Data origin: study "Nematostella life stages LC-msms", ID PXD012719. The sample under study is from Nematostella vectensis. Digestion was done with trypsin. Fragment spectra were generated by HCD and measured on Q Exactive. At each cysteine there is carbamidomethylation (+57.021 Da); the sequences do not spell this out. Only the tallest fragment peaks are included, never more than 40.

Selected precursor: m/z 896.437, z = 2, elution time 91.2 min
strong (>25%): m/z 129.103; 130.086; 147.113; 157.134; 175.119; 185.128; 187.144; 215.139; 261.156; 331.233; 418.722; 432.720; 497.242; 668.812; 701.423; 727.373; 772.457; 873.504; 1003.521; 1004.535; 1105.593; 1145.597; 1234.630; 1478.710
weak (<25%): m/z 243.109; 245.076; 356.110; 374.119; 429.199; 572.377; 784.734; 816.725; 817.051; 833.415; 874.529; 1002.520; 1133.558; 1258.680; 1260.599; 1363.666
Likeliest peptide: ALEDEETMTAEQLAIK
Match confidence: 0.99
Modifications: none
Backbone bonds with an ion: 12 of 15
Marked peaks: 157.134 (a2), 873.504 (y8), 185.128 (b2), 1004.535 (y9), 1105.593 (y10), 1234.630 (y11), 772.457 (y7), 147.113 (y1), 331.233 (y3), 129.103 (y1-18), 1478.710 (y13), 701.423 (y6), 130.086 (y1-17), 245.076 (int ED), 374.119 (int EDE), 1363.666 (y12), 572.377 (y5), 356.110 (int EDE-18), 429.199 (b4)